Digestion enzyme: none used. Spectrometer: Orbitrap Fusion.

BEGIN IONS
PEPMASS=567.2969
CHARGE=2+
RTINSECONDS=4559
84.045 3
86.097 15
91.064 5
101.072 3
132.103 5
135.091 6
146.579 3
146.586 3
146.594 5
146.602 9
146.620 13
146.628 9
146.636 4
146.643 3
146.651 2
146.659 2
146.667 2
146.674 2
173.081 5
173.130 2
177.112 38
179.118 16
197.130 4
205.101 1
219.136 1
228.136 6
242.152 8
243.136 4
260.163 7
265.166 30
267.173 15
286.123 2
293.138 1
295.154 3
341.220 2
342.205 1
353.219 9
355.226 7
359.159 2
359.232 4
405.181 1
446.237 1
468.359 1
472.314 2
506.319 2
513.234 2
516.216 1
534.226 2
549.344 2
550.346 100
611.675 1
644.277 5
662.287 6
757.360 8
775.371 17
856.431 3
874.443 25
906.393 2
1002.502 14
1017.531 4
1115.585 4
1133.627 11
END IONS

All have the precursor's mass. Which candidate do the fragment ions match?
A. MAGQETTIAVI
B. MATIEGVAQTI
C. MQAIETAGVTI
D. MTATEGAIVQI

D, i.e. MTATEGAIVQI.

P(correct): 0.99
Peaks accounted for:
* 84.045 = Imm-E-H2O
* 86.097 = Imm-L/I
* 101.072 = Imm-Q
* 132.103 = y1
* 205.101 = a2
* 242.152 = y2-H2O
* 243.136 = y2-NH3
* 260.163 = y2
* 286.123 = b3-H2O
* 341.220 = y3-H2O
* 342.205 = y3-NH3
* 359.159 = internal-ATEG
* 359.232 = y3
* 405.181 = b4
* 472.314 = y4
* 516.216 = b5-H2O
* 534.226 = b5
* 644.277 = b7-H2O
* 662.287 = b7
* 757.360 = b8-H2O
* 775.371 = b8
* 856.431 = b9-H2O
* 874.443 = b9
* 1002.502 = b10